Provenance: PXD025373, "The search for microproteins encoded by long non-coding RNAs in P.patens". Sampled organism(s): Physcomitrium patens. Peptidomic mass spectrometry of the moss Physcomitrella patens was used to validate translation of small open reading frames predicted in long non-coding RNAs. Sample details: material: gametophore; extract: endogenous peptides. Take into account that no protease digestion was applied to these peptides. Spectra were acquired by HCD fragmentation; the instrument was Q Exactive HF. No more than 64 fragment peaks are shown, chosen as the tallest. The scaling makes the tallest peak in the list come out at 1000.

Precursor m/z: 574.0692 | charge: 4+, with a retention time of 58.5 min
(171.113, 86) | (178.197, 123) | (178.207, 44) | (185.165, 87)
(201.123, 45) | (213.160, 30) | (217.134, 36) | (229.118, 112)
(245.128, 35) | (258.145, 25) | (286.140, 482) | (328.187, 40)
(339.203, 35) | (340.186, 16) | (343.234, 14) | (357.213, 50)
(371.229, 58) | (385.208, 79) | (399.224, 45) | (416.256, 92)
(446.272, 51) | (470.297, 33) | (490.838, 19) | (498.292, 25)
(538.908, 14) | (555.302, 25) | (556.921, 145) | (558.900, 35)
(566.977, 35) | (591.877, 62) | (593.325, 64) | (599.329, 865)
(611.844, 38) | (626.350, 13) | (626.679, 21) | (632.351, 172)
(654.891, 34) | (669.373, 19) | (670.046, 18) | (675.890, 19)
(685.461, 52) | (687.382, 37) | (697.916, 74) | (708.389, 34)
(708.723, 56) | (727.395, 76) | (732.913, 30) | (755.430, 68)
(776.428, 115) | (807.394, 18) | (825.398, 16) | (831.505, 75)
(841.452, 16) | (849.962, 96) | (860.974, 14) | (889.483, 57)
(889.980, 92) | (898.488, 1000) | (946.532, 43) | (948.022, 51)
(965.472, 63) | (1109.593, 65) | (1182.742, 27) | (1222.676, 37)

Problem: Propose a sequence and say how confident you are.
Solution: LGDLVPFSNKIYDGSLKTRLG (0.99)

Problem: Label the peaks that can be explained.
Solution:
171.113  b2
185.165  internal LV-CO
201.123  internal SL
213.160  internal LV
217.134  internal PF-CO
229.118  internal DL
245.128  internal PF
258.145  a3
286.140  b3
328.187  internal DLV
343.234  internal LKT
371.229  a4
385.208  internal GDLV
399.224  b4
416.256  y8++
446.272  y4
470.297  a5
498.292  b5
555.302  y10++
566.977  y15+++
599.329  y16+++
611.844  y11++
632.351  y17+++
670.046  y18+++
675.890  y12++
687.382  internal PFSNKI
708.389  y19+++
708.723  y19+++ M+1
727.395  y20+++
732.913  y13++
776.428  y14++
831.505  y8
841.452  y15-NH3++
849.962  y15++
889.483  y16-H2O++
889.980  y16-NH3++
898.488  y16++
946.532  y9
948.022  y17++
1109.593  y10
1222.676  y11

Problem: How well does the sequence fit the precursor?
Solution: By calculation the m/z is 574.0692, which means an error of 0.0 ppm.